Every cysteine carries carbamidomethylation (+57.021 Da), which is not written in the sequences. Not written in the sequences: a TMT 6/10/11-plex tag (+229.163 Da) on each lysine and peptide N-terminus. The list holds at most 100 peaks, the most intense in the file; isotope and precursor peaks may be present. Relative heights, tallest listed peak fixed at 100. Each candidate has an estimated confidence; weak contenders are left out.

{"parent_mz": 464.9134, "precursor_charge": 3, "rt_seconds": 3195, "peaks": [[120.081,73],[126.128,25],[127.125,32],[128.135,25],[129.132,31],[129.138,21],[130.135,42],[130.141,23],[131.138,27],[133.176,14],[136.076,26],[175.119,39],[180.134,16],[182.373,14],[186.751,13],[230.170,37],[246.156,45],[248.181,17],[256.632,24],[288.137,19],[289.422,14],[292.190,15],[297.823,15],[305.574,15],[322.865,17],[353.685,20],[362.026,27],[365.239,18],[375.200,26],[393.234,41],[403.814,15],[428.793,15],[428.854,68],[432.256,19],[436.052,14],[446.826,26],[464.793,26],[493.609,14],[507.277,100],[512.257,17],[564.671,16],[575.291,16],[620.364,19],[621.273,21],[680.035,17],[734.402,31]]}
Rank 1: YNLNFHEAR
Confidence: high
Mods: only the fixed ones; Molecular formula: C60[13C]4H94N17[15N]O17; Calculated monoisotopic mass: 1391.7149 Da; Mass error: +2.5 ppm; Backbone bonds with an ion: 8 of 8; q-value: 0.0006; Taxon: Mus musculus; Measured neutral mass: 1391.718 Da; Order taken from the database: none
Peak labels:
  507.277 b2
  120.081 imm F
  246.156 y2
  130.135 reporter
  393.234 b1
  175.119 y1
  230.170 intact tag
  127.125 reporter
  129.132 reporter
  734.402 b4
  131.138 reporter
  136.076 imm Y
  375.200 y3
  126.128 reporter
  128.135 reporter
  256.632 y4²⁺
  130.141 reporter
  129.138 reporter
  620.364 b3
  365.239 a1
  512.257 y4

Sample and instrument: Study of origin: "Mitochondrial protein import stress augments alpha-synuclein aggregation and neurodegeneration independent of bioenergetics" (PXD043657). Sample origin: Mus musculus. The sample: material: spinal cord, Triton X-100 insoluble fraction; extract: 0.5% Triton X-100 insoluble fraction. Enzymatic digestion was performed using trypsin. Instrument: Orbitrap Fusion Lumos.